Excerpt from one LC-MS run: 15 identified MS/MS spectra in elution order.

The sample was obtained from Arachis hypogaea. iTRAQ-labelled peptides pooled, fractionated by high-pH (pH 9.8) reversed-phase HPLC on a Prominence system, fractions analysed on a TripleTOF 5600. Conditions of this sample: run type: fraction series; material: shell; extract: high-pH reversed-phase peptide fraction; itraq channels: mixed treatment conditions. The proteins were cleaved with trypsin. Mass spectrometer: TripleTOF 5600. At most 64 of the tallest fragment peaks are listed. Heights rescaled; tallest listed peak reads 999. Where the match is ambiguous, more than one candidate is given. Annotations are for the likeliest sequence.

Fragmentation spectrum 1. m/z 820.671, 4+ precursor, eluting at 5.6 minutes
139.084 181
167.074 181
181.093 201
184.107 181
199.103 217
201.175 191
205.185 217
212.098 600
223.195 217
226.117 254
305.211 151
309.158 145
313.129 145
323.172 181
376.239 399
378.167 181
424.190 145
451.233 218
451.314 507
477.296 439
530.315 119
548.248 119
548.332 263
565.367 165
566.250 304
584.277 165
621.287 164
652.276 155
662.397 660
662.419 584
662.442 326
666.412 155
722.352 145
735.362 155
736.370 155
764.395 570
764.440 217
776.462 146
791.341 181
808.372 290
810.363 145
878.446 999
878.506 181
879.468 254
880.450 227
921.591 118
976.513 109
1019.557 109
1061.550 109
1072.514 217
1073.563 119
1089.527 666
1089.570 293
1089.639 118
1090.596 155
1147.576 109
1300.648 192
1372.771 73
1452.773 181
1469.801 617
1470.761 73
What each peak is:
451.314 y1+
565.367 y2+
662.419 y3+
776.462 y4+
1019.557 y6+
477.296 b2+
548.332 b3+
764.395 b5+
878.446 b6+
1089.527 b8+
1300.648 b10+
530.315 b3-H2O+
1072.514 b8-NH3+
1061.550 a8+
323.172 int PPQ
305.211 cleaved tag
Peptide call: (+304.21)-ATATDNPNPNPTPTNPPQQDQNPNK(+304.21), probability 0.90
Calculated mass: 3278.6377 Da; Protein's organism: Arachis hypogaea

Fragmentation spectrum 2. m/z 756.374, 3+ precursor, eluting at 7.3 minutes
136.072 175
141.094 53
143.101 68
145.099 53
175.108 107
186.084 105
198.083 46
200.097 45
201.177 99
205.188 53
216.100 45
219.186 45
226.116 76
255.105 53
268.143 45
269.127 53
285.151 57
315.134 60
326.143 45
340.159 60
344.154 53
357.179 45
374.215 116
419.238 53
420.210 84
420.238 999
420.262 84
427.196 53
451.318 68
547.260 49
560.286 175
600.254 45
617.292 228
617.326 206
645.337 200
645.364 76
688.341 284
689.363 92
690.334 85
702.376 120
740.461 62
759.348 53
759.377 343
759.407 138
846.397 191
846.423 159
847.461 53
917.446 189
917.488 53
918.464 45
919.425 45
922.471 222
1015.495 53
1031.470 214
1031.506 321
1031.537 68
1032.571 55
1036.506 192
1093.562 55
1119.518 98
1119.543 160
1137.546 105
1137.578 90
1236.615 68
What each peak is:
374.215 y3+
560.286 y5+
617.292 y6+
688.341 y7+
759.377 y8+
846.397 y9+
917.446 y10+
1031.470 y11+
420.238 b1+
702.376 b4+
759.407 b5+
922.471 b6+
1036.506 b7+
1137.546 b8+
1236.615 b9+
1119.543 b8-H2O+
216.100 int NT
Peptide call: (+304.21)-DPQGGYNTVNASAAGGEAQR, probability 0.99
Calculated mass: 2266.0881 Da

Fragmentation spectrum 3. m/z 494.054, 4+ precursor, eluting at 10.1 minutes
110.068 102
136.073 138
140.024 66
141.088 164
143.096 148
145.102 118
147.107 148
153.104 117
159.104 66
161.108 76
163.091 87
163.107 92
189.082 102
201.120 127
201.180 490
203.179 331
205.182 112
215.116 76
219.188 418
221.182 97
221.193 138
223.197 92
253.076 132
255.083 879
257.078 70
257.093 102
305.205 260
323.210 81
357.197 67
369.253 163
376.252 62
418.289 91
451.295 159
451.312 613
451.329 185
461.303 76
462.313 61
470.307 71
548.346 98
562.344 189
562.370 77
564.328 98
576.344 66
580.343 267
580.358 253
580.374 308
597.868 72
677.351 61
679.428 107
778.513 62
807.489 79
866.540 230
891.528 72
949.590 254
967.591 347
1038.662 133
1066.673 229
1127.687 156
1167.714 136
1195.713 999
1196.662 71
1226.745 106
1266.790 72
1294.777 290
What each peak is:
451.312 y1+
580.358 y2+
679.428 y3+
778.513 y4+
369.253 b1++
866.540 b2+
967.591 b3+
1066.673 b4+
1195.713 b5+
1294.777 b6+
562.344 y2-H2O+
949.590 b3-H2O+
1167.714 a5+
1266.790 a6+
Peptide call: (+304.21)-K(+304.21)ETVEVVEK(+304.21), probability 0.99
Calculated mass: 1972.1973 Da

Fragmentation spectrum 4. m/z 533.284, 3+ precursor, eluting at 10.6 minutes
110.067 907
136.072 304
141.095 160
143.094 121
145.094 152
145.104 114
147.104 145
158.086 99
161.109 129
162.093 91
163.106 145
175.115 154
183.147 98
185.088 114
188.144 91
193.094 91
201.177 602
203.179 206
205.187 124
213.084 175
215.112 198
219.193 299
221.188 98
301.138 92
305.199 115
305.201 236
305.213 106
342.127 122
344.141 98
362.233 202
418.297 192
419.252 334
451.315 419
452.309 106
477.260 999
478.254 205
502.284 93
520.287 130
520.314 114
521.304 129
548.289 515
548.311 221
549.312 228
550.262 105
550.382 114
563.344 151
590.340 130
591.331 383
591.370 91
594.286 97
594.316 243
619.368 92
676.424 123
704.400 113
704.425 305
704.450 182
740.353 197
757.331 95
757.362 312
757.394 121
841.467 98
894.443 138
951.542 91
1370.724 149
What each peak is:
175.115 y1+
594.286 y6+
757.362 y7+
419.252 b1+
591.331 b3+
704.425 b4+
841.467 b5+
215.112 y2-NH3+
502.284 b2-H2O+
563.344 a3+
676.424 a4+
305.213 cleaved tag
Peptide call: (+304.21)-NTALHYAAGYGR, probability 0.90
Calculated mass: 1596.8315 Da

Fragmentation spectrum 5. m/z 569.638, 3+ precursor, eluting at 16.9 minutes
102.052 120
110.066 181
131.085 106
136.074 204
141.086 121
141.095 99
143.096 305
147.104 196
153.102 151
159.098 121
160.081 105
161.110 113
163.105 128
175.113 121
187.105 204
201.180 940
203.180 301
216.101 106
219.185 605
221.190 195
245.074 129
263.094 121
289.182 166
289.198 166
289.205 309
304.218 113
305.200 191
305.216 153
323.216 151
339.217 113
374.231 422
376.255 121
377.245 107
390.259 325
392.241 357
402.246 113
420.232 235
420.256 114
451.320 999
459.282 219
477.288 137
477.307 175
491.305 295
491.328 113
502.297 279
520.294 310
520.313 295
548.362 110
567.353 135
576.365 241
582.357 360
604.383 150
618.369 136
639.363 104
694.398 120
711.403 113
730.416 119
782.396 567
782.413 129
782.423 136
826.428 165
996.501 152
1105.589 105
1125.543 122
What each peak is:
451.320 y1+
582.357 y2+
711.403 y3+
826.428 y4+
392.241 b1+
520.294 b2+
782.396 b4+
996.501 b6+
1125.543 b7+
502.297 b2-H2O+
Peptide call: (+304.21)-SQFDVDEMK(+304.21), probability 0.99
Calculated mass: 1705.8806 Da; Protein's organism: Arachis hypogaea

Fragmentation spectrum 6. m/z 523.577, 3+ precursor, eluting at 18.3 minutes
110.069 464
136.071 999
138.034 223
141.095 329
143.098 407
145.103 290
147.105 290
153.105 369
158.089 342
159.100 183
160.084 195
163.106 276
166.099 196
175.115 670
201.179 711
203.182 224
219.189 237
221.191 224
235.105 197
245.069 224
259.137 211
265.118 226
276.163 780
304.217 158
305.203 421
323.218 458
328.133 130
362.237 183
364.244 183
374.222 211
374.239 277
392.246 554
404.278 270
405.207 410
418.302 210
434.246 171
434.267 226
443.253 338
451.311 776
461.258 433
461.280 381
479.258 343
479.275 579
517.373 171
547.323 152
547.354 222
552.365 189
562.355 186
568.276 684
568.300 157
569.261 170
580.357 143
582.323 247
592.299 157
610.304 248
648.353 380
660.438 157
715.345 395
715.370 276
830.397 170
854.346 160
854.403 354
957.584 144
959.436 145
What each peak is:
276.163 y2+
405.207 y3+
568.276 y4+
715.345 y5+
392.246 b1+
479.275 b2+
854.403 b5+
259.137 y2-NH3+
461.258 b2-H2O+
592.299 b3-H2O+
364.244 a1+
582.323 a3+
Peptide call: (+304.21)-SSMEDFYETR, probability 0.99
Calculated mass: 1567.7131 Da

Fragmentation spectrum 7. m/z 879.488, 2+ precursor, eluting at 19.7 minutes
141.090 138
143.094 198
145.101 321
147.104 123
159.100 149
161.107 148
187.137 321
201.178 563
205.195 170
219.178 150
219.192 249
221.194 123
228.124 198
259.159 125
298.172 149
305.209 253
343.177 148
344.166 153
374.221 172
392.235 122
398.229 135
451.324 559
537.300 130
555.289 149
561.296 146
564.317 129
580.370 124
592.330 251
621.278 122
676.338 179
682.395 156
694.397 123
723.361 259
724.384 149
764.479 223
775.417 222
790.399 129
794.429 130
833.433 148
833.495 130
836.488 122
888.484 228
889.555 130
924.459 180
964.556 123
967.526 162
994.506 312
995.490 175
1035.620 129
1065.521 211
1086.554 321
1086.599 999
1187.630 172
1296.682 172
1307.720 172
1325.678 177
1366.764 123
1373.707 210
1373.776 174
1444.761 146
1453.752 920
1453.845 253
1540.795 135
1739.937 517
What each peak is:
451.324 y1+
580.370 y2+
764.479 y4+
964.556 y6+
592.330 b3+
723.361 b4+
1065.521 b8+
Peptide call: (+304.21)-SAEMAEAALEK(+304.21), probability 0.90
Calculated mass: 1756.9491 Da

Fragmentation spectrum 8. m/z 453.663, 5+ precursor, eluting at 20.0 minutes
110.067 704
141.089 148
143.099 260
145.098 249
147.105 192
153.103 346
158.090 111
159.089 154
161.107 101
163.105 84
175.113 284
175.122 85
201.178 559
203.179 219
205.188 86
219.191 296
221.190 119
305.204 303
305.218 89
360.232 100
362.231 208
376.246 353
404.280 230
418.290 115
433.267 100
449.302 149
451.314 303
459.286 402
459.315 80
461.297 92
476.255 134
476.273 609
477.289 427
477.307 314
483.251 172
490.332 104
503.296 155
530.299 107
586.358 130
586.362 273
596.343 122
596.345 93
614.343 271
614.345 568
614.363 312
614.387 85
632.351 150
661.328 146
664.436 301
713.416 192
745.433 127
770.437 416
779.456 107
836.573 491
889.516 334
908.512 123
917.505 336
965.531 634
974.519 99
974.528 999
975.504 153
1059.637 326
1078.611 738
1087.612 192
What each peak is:
175.122 y1+
664.436 y3+
779.456 y4+
908.512 y5+
965.531 y6+
1078.611 y7+
376.246 b1+
477.289 b2+
614.363 b3+
713.416 b4+
770.437 b5+
917.505 b6+
974.528 b7+
1087.612 b8+
158.090 y1-NH3+
459.286 b2-H2O+
596.345 b3-H2O+
449.302 a2+
586.362 a3+
889.516 a6+
Peptide call: (+304.21)-ATHVGFGLVLGEDGK(+304.21)R, probability 0.99
Calculated mass: 2263.2898 Da

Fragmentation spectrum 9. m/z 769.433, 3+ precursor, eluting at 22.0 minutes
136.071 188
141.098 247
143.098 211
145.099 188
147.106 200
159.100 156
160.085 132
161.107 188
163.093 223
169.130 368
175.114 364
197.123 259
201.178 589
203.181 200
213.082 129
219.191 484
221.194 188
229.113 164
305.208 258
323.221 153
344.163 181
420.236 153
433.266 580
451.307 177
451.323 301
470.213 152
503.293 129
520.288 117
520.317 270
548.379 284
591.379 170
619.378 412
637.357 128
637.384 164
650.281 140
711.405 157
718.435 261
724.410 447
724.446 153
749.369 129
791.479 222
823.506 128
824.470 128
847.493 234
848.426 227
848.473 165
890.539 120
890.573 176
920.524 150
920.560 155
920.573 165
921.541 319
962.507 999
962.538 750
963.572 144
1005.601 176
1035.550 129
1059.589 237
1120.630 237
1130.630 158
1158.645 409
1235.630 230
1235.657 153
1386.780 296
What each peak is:
451.323 y1+
637.384 y3+
724.410 y4+
920.524 y6+
1035.550 y7+
433.266 b1+
619.378 b3+
718.435 b4+
847.493 b5+
962.507 b6+
1158.645 b8+
1130.630 y8-H2O+
591.379 a3+
Peptide call: (+304.21)-QSVVEDPVIDPVSGEK(+304.21), probability 0.99
Calculated mass: 2305.2627 Da; Protein's organism: Arachis hypogaea

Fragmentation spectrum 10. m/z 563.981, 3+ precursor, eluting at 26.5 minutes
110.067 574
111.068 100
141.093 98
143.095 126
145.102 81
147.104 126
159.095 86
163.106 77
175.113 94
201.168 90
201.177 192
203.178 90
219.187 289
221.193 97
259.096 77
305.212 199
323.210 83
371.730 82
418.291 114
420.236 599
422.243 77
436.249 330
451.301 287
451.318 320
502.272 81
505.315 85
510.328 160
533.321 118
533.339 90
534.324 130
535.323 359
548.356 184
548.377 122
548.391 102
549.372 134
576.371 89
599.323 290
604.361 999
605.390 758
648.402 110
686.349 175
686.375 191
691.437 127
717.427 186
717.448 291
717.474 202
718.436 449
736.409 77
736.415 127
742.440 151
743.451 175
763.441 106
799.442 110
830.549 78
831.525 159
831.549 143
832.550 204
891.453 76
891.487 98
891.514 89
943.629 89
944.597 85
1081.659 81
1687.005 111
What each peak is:
502.272 y4+
599.323 y5+
686.349 y6+
799.442 y7+
436.249 b1+
535.323 b2+
648.402 b3+
763.441 b4+
891.487 b5+
305.212 cleaved tag
Peptide call: (+304.21)-MVLDQLSPNNVR, probability 0.90
Calculated mass: 1688.9186 Da

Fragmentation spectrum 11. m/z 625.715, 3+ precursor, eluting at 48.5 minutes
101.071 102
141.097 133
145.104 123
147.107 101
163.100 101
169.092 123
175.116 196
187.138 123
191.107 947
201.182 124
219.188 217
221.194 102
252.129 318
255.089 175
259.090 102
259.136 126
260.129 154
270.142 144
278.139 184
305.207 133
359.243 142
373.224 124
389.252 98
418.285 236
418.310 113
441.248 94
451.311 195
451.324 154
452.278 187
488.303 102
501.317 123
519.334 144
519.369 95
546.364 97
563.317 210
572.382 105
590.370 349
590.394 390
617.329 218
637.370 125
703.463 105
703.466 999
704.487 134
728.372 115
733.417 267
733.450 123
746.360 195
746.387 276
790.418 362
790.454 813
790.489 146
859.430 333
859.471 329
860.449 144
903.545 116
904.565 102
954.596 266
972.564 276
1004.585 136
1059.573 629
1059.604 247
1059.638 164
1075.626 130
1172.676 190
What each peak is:
175.116 y1+
389.252 y3+
563.317 y5+
733.417 y7+
790.454 y8+
1004.585 y10+
1075.626 y11+
1172.676 y12+
590.370 b3+
703.466 b4+
259.136 y2-NH3+
572.382 b3-H2O+
954.596 b7-H2O+
Peptide call: (+304.21)-ITALPATIGGLSSLTR, probability 0.99
Calculated mass: 1874.1144 Da; Protein's organism: Arachis hypogaea

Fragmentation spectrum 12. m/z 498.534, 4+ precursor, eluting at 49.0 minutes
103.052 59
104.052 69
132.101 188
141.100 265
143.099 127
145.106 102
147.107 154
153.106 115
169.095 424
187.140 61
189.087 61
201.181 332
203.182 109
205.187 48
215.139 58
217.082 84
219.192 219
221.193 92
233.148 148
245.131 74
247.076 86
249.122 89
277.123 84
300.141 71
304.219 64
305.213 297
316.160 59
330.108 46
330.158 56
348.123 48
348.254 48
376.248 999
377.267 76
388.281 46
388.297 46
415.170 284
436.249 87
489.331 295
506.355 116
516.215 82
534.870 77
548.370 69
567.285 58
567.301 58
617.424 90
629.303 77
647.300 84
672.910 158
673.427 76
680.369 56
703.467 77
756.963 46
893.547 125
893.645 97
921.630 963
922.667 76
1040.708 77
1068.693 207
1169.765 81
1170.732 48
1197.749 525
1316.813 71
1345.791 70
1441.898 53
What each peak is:
132.101 y1+
233.148 y2+
647.300 y6+
376.248 b1+
489.331 b2+
921.630 b3+
1068.693 b4+
1197.749 b5+
672.910 b6++
756.963 b8++
215.139 y2-H2O+
629.303 y6-H2O+
348.254 a1+
893.645 a3+
1040.708 a4+
141.100 int PA-CO
169.095 int PA
189.087 int DT-CO
217.082 int DT
330.108 int MDT-H2O
348.123 int MDT
104.052 immonium M
305.213 cleaved tag
Peptide call: (+304.21)-AIK(+304.21)FEFPAMDTL, probability 0.99
Calculated mass: 1990.1059 Da

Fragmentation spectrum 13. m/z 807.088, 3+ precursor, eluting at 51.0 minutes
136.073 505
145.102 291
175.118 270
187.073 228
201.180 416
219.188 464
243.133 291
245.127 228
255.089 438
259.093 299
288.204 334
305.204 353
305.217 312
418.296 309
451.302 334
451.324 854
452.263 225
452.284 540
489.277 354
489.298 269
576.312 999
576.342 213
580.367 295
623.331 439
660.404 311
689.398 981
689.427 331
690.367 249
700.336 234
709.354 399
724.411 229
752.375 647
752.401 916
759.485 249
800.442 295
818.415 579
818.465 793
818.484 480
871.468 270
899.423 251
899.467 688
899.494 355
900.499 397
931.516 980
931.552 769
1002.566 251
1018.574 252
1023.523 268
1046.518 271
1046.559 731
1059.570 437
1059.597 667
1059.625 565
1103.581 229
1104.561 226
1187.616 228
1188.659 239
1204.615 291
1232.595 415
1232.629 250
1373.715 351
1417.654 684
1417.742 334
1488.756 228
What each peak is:
175.118 y1+
489.277 y4+
576.312 y5+
689.398 y6+
931.516 y8+
1002.566 y9+
1059.570 y10+
1187.616 y11+
1373.715 y13+
452.284 b1+
752.375 b4+
899.467 b5+
1046.518 b6+
1232.595 b8+
1417.654 b10+
245.127 y2-NH3+
800.442 y7-H2O+
Peptide call: (+304.21)-FGNEFFGEQGALELSNLSR, probability 0.99
Calculated mass: 2418.2122 Da; Protein's organism: Arachis hypogaea

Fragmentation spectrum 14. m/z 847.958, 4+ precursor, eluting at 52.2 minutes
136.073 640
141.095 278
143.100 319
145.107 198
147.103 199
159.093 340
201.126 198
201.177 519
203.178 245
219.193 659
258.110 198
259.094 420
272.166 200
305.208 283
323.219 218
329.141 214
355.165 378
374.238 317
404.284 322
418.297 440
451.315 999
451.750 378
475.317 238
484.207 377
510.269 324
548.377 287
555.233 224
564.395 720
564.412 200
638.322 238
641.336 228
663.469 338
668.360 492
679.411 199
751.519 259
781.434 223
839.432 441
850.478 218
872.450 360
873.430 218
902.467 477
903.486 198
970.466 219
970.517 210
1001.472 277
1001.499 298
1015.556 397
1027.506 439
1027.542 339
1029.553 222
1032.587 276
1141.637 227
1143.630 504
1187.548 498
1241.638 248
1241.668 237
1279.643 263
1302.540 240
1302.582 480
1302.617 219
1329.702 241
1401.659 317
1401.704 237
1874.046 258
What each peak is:
451.315 y1+
564.395 y2+
663.469 y3+
418.297 b1+
475.317 b2+
679.411 b4+
839.432 b5+
970.466 b6+
1027.506 b7+
1241.638 b9+
136.073 immonium Y
Peptide call: (+304.21)-LGFGC(+57.02)MGLTGAYNDPLPEQEAISVIK(+304.21), probability 0.90
Calculated mass: 3387.7668 Da

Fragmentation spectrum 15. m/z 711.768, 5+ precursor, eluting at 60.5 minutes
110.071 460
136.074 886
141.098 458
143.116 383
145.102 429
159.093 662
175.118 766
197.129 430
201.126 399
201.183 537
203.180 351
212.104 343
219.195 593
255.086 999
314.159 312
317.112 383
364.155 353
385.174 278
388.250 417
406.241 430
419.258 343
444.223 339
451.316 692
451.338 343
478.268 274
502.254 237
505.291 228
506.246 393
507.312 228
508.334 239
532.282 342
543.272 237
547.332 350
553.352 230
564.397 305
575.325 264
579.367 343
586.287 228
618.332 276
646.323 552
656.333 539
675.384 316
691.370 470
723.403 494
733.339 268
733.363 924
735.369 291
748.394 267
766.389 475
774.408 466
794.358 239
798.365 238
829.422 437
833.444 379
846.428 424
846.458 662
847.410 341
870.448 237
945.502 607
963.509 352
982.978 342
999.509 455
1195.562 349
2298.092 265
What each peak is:
175.118 y1+
532.282 y4+
646.323 y5+
733.339 y6+
846.428 y7+
945.502 y8+
846.458 y16++
748.394 y21+++
870.448 b5+
999.509 b6+
982.978 b15++
2298.092 b18+
829.422 y7-NH3+
963.509 y18-H2O++
723.403 b4-H2O+
317.112 int SND
110.071 immonium H
136.074 immonium Y
Peptide call: (+304.21)-TFSTEEEALDLAHDTIYGLGAAVISNDLER, probability 0.90
Calculated mass: 3553.7731 Da